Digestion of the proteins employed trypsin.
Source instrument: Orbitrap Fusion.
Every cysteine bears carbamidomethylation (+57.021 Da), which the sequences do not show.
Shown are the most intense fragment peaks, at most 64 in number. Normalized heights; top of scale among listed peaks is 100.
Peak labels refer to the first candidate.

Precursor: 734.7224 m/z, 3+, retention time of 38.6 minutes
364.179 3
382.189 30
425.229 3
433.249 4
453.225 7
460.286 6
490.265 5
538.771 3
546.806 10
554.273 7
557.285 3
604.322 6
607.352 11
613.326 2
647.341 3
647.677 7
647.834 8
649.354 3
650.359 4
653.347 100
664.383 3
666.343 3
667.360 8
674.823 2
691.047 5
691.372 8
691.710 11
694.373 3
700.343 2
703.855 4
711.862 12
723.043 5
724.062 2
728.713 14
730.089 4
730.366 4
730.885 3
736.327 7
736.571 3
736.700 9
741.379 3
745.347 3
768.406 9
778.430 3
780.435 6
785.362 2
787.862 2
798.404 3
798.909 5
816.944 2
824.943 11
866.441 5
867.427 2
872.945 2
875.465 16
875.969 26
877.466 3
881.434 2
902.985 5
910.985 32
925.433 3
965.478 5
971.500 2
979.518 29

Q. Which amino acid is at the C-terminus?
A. R, that is, arginine.

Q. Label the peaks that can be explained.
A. 460.286 (y4), 607.352 (y5 +F), 979.518 (y8 +DKE), 490.265 (y8++), 546.806 (y9++ +L), 604.322 (y10++ +D), 647.834 (y11++ +S), 711.862 (y12++ +Q), 768.406 (y13++ +L), 824.943 (y14++ +I), 875.465 (y15++ +T), 910.985 (y16++ +A), 653.347 (y17+++ +H), 382.189 (b3 +MIH), 453.225 (b4 +A), 554.273 (b5 +T), 667.360 (b6 +I), 780.435 (b7 +L), 798.404 (b14++), 364.179 (b3-H2O), 649.354 (b6-H2O), 425.229 (a4), 728.713 (parent-H2O+++), 798.909 (b14++ iso1), 875.969 (y15++ iso1)

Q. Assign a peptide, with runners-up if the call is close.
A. MIHATILQSDLDKEFSVVR
P(correct): 99%